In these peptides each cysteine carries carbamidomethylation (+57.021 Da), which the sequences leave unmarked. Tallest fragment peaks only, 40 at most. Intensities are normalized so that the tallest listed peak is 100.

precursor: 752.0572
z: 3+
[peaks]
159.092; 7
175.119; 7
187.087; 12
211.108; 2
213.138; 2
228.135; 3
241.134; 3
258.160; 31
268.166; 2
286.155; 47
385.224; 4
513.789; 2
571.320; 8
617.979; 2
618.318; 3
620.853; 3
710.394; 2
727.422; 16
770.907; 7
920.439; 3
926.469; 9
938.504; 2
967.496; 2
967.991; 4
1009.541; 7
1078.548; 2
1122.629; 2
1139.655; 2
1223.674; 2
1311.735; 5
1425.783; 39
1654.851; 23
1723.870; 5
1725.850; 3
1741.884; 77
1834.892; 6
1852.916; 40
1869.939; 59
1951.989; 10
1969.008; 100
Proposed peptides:
1) VWVQSNDNATIAIDRPVAER, 99%
Molecular formula: C97H156N30O32
Monoisotopic mass: 2253.1502 Da
Precursor mass error: -0.2 ppm
Intensity explained: 93%
Bonds covered: 13 of 19
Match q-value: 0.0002
Measured neutral mass: 2253.150 Da
Residues the ladder does not order: V1-W2, A12-D14, P16-E19
Ion assignments:
  175.119 y1
  571.320 y5
  727.422 y6
  513.789 y9²⁺
  1139.655 y10
  620.853 y11²⁺
  1311.735 y12
  1425.783 y13
  770.907 y14²⁺
  1654.851 y15
  1741.884 y16
  1869.939 y17
  1969.008 y18
  286.155 b2
  385.224 b3
  710.394 y6-NH3
  938.504 y8-NH3
  1009.541 y9-NH3
  1122.629 y10-NH3
  1223.674 y11-NH3
  1723.870 y16-H2O
  1852.916 y17-NH3
  926.469 y17-H2O²⁺
  1951.989 y18-NH3
  967.496 b18-NH3²⁺
  258.160 a2
  228.135 int VQ
  268.166 int PVA
  159.092 Imm-W
  967.991 b18-NH3²⁺ iso1

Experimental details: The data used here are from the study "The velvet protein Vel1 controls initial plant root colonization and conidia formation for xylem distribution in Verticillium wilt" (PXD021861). Derived from Verticillium dahliae JR2. The sample: strain: JR2; material: mycelium; medium: potato dextrose medium; time: 72 h growth; extract: GFP-Trap affinity pull-down. Cleavage enzyme: trypsin. Data were collected on Q Exactive HF. The software merged each recognised isotope cluster into one peak at charge 1.